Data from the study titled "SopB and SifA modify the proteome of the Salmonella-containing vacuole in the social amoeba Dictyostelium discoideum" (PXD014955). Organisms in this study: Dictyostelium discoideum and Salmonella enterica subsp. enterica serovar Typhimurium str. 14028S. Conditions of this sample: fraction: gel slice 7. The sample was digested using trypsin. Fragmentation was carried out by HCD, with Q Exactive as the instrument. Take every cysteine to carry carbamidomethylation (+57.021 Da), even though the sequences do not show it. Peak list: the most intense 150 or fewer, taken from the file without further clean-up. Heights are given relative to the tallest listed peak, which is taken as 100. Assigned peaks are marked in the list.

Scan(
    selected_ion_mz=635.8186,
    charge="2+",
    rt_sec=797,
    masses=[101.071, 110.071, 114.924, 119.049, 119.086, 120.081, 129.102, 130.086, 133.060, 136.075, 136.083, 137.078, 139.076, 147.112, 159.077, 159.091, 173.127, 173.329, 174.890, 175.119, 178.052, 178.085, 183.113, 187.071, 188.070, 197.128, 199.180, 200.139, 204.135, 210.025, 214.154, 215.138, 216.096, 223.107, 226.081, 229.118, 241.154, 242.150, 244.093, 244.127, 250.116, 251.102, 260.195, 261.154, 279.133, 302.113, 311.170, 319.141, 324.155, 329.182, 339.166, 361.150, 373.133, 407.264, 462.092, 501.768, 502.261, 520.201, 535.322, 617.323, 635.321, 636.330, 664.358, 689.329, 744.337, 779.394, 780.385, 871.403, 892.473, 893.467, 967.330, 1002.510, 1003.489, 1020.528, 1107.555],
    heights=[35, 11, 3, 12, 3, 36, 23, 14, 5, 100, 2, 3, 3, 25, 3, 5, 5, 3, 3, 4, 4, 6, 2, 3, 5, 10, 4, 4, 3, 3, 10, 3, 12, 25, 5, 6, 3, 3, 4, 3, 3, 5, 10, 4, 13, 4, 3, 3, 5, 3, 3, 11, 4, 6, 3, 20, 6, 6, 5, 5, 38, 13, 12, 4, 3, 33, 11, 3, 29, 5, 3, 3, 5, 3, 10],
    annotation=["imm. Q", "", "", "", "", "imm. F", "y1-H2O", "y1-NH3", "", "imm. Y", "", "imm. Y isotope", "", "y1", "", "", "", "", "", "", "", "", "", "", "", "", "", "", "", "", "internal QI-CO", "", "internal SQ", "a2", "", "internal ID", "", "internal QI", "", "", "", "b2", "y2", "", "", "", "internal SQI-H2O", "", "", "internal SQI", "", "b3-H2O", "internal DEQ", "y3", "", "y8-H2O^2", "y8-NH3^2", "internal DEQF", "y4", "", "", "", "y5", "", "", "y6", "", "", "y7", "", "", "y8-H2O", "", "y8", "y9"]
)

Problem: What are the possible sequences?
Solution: YSQIDEQFLK
Confidence: 99%
Also possible: none found

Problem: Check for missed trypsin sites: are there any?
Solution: No missed sites.

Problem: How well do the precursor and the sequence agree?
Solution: Taking 635.8193 as the calculated m/z, the error equals -1.2 ppm.